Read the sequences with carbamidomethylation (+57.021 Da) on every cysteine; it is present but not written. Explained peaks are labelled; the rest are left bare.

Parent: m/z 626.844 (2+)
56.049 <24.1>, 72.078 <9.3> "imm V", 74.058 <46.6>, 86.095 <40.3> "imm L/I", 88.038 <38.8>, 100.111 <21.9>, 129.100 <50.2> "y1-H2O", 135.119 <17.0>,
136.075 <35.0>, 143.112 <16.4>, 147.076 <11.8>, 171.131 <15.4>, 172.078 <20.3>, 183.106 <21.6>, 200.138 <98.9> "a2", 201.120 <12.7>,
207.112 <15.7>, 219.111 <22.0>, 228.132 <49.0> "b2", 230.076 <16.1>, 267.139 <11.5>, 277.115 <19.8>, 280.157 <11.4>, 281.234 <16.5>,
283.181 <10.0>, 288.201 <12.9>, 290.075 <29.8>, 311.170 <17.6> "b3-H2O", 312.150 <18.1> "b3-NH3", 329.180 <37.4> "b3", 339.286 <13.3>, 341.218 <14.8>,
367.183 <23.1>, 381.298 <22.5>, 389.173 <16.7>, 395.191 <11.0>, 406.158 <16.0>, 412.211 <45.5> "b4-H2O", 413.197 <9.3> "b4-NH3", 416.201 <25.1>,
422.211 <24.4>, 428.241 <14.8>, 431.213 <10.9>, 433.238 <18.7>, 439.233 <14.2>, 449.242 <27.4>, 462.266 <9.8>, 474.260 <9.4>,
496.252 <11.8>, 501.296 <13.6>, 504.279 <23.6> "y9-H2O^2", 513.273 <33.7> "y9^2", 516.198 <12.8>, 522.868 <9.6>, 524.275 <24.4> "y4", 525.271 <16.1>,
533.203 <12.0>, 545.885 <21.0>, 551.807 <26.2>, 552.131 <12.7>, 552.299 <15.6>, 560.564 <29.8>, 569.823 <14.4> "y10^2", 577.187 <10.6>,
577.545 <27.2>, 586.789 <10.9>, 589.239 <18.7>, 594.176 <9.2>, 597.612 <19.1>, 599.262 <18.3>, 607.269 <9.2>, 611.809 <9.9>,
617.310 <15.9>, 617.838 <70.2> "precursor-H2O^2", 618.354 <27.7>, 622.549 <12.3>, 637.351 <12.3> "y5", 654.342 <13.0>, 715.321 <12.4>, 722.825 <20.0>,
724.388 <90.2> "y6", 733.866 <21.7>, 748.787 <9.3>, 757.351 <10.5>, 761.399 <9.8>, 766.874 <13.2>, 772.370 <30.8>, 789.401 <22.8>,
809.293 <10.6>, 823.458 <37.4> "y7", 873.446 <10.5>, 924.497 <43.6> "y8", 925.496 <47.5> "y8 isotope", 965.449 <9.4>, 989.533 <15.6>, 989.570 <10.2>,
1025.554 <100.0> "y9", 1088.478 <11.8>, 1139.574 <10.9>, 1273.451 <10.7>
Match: NLTTVSIFTEK - very high
Modifications: none | Calculated mass: 1251.6711 Da | Protein match: WPP domain-containing protein (L484_001000, W9RR90) | Protein positions: 35-45 | Order not shown by the fragments: F8-K11

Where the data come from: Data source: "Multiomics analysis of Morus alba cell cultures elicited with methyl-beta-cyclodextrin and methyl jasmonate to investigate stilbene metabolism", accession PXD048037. Taxon: Morus alba. Experimental condition: material: suspension culture cells; extract: total protein, phenol extraction, tryptic digest; treatment: control (unelicited); time: 72 h. Digest: trypsin. Which instrument and fragmentation? 6550 iFunnel Q-TOF LC/MS and CID.